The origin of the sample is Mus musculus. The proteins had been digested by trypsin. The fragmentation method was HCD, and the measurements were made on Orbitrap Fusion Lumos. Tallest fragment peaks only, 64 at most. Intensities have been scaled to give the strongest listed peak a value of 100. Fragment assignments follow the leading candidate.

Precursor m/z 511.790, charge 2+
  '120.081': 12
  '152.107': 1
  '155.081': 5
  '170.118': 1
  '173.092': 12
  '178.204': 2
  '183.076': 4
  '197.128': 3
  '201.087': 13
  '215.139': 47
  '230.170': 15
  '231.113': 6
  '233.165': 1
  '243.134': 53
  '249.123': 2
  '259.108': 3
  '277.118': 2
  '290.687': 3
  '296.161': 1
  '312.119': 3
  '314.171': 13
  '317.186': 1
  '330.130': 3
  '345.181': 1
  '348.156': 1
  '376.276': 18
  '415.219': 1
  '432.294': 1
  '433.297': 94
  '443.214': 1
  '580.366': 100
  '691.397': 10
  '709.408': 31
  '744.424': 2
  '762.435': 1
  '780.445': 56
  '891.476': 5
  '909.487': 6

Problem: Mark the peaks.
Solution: y1 +K[TMT6plex] = 376.276, y2 +G = 433.297, y3 +F = 580.366, y4 +E = 709.408, y5 +A = 780.445, y6 +E = 909.487, b2 +LE = 243.134, b3 +A = 314.171, b4 +E = 443.214, y4-H2O = 691.397, y5-H2O = 762.435, y6-H2O = 891.476, b3-H2O = 296.161, a2 = 215.139, a4 = 415.219, int. EA-CO = 173.092, int. EA-H2O = 183.076, int. EA = 201.087, int. EF-CO = 249.123, int. EF-H2O = 259.108, int. EF = 277.118, int. EAE-H2O = 312.119, int. EAE = 330.130, int. AEF = 348.156, F immonium = 120.081, cleaved tag = 230.170

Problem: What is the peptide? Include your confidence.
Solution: LEAEFGK[TMT6plex]
Assignment confidence: 99%